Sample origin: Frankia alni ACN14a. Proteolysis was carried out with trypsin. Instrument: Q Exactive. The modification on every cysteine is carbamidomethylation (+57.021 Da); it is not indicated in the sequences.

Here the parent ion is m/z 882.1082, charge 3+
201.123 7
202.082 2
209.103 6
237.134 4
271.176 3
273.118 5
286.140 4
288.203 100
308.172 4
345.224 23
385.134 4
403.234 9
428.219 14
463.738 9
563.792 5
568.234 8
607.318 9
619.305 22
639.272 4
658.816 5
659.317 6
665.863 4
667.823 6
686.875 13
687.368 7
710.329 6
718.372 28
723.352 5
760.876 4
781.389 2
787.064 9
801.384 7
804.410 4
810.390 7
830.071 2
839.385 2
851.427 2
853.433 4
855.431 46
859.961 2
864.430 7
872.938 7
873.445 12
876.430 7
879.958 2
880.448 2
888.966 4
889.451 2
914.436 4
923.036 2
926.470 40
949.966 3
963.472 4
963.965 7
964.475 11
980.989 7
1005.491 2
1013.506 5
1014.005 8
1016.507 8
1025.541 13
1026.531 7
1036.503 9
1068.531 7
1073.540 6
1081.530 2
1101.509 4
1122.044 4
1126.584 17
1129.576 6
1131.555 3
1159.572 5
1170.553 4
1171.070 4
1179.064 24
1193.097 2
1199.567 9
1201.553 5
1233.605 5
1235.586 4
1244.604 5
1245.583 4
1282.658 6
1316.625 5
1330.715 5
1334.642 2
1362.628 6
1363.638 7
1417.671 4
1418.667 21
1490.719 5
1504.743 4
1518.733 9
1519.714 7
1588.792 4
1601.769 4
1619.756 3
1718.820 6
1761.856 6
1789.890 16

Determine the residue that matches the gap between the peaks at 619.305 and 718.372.
The gap equals 99.067 and corresponds to valine (V), which has a residue mass of 99.068.

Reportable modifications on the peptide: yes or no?
Negative.

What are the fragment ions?
201.12 internal-VT | 209.10 internal-AH | 237.13 internal-HV | 271.18 y2-NH3 | 286.14 b3 | 288.20 y2 | 308.17 internal-VAH | 403.23 y3 | 428.22 y7 2+ | 463.74 y8 2+ | 563.79 y10 2+ | 619.31 y5 | 710.33 b13 2+ | 718.37 y6 | 787.06 y21 3+ | 801.38 b15-H2O 2+ | 810.39 b15 2+ | 830.07 y22 3+ | 851.43 b16-NH3 2+ | 855.43 y7 | 876.43 precursor-NH3 3+ | 926.47 y8 | 963.97 b18 2+ | 1013.51 b19 2+ | 1014.01 b19 2+ iso1 | 1025.54 y9 | 1068.53 b10 | 1126.58 y10 | 1131.56 y20 2+ | 1170.55 b22-NH3 2+ | 1171.07 y21-H2O 2+ | 1179.06 b22 2+ | 1199.57 b11 | 1235.59 b23 2+ | 1244.60 y22 2+ | 1282.66 y12 | 1334.64 a12 | 1362.63 b12 | 1363.64 b12 iso1 | 1518.73 b14 | 1601.77 b15-H2O | 1619.76 b15 | 1718.82 b16 | 1789.89 b17

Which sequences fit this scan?
GVEPTGERIEMYGVTVAHVTDDLR (0.99)